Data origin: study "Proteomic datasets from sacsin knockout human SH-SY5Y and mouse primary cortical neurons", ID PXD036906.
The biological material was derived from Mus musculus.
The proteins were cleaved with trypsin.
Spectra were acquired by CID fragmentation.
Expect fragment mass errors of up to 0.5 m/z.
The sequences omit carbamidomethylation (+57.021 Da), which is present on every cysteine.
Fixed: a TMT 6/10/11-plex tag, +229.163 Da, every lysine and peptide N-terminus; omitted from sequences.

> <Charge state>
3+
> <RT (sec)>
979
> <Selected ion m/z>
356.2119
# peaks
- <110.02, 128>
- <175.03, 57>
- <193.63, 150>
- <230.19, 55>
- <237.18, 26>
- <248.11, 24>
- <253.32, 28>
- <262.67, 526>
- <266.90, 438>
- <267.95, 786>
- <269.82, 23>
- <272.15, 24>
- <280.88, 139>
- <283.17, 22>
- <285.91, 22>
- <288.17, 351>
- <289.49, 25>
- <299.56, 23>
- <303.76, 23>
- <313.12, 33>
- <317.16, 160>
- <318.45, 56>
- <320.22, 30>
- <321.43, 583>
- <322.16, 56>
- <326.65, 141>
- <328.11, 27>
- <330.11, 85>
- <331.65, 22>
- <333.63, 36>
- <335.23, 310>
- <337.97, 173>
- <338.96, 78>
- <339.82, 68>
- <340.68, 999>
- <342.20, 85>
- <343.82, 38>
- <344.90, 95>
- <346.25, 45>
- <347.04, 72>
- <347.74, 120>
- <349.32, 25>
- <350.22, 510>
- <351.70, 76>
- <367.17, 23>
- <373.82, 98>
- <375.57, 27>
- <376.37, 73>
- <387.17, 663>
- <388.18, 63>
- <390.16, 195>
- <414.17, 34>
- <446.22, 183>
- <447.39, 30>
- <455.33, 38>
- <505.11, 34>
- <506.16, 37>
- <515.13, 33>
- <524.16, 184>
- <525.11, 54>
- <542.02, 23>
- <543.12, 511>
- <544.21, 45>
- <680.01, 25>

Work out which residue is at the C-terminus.
R, that is, arginine.

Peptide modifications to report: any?
No.

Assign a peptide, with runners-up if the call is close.
SPEHVLR
Match confidence: confident
Other contenders: none

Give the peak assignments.
- imm. H, 110.02
- y1, 175.03
- y4++, 262.67
- y2, 288.17
- b1, 317.16
- b4++, 340.68
- prec-H2O+++, 350.22
- y3, 387.17
- y3 isotope, 388.18
- b5++, 390.16
- b2, 414.17
- y4, 524.16
- b3, 543.12
- b3 isotope, 544.21